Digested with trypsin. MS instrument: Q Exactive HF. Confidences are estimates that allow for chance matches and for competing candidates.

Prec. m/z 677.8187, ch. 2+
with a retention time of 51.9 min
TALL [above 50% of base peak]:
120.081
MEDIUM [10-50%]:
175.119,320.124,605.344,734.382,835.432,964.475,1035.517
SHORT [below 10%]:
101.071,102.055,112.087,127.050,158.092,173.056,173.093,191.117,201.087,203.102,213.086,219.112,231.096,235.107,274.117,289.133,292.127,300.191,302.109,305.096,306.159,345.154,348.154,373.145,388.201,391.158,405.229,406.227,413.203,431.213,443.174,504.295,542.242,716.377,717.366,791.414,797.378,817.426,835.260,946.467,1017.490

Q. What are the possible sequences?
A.
#1 GDFAETETVVMR (99%)

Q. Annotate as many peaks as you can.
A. imm E 102.055; imm R-NH3 112.087; imm F 120.081; y1-NH3 158.092; b2 173.056; internal AE-CO 173.093; y1 175.119; internal FA-CO 191.117; internal AE 201.087; internal ET-CO 203.102; internal ET-H2O 213.086; internal FA 219.112; internal ET 231.096; y2-NH3 289.133; a3 292.127; internal TVV 300.191; y2 306.159; b3 320.124; internal FAE 348.154; y3-NH3 388.201; b4 391.158; y3 405.229; internal TETV 431.213; y4 504.295; y5 605.344; y6-H2O 716.377; y6-NH3 717.366; y6 734.382; y7-H2O 817.426; y7 835.432; y8-H2O 946.467; y8 964.475; y9 1035.517

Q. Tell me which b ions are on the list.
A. b2, b3 and b4.

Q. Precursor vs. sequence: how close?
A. Theory gives m/z 677.8190; the error is then -0.5 ppm.